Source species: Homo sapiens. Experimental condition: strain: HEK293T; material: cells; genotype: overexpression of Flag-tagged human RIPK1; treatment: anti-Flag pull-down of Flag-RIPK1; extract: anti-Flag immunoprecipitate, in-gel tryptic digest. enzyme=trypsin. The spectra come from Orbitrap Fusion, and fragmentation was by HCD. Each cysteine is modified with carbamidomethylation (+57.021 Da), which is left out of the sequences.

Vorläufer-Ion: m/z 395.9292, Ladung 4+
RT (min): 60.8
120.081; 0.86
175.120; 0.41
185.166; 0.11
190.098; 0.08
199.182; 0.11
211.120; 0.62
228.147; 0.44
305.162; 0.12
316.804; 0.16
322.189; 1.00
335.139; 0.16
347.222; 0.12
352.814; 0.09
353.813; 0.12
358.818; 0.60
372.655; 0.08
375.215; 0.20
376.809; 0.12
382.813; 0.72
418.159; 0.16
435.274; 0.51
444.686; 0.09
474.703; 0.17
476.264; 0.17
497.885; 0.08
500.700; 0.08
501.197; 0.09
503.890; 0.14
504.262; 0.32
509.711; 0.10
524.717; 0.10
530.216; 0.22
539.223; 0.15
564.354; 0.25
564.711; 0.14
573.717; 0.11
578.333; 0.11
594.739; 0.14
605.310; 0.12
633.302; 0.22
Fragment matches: 175.120 (y1 +R) | 322.189 (y2 +F) | 435.274 (y3 +L) | 418.159 (y6^2 +CSD(ca)) | 474.703 (y7^2 +L) | 539.223 (y8^2 +E) | 503.890 (y11^3 +RFE) | 228.147 (b2 +AR) | 375.215 (b3 +F) | 504.262 (b4 +E) | 633.302 (b5 +E) | 573.717 (b9^2) | 305.162 (y2-NH3) | 530.216 (y8-H2O^2) | 594.739 (y9-H2O^2) | 211.120 (b2-NH3) | 564.711 (b9-H2O^2) | 347.222 (a3) | 476.264 (a4) | 605.310 (a5) | 120.081 (Imm-F)
Top candidate: ARFEELCSDLFR with a calcium ion in place of two protons (+37.947 Da) (unlocalised) (0.90)
Observed mass: 1579.688 Da